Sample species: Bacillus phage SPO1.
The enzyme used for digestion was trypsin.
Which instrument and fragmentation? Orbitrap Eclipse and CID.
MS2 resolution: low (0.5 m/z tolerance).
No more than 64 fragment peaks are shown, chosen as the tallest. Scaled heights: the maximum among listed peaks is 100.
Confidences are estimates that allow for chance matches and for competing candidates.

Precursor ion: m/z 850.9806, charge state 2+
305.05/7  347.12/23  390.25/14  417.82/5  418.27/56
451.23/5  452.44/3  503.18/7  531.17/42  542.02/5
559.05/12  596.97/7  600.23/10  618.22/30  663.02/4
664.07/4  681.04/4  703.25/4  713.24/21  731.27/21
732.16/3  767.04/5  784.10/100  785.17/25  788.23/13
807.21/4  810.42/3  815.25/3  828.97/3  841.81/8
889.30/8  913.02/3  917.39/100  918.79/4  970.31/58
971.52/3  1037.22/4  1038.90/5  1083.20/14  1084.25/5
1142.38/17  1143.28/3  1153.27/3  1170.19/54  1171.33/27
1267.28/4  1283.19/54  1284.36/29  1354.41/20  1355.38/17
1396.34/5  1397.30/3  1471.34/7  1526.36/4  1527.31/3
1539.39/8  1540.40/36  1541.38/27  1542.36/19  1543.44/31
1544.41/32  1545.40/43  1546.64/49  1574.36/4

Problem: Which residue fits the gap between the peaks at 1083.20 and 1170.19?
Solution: The two peaks differ by 86.99; this matches serine (S), residue mass 87.03.

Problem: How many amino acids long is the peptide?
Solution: Number of residues: 13.

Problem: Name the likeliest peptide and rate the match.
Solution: [+304.2071]-LISIGEPQPDATR - firm, 99%

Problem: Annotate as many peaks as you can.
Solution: 347.12 (y3), 390.25 (a1), 418.27 (b1), 503.18 (a2), 531.17 (b2), 559.05 (y5), 600.23 (b3-H2O), 618.22 (b3), 703.25 (a4), 713.24 (b4-H2O), 731.27 (b4), 732.16 (b4 isotope), 767.04 (y7-NH3), 784.10 (y7), 785.17 (y7 isotope), 788.23 (b5), 841.81 (precursor-H2O 2+), 889.30 (a6), 917.39 (b6), 970.31 (y9), 1083.20 (y10), 1084.25 (y10 isotope), 1142.38 (b8), 1143.28 (b8 isotope), 1153.27 (y11-NH3), 1170.19 (y11), 1171.33 (y11 isotope), 1283.19 (y12), 1284.36 (y12 isotope), 1354.41 (b10), 1355.38 (b10 isotope)

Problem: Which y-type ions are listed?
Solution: y3, y5, y7, y9, y10, y11 and y12.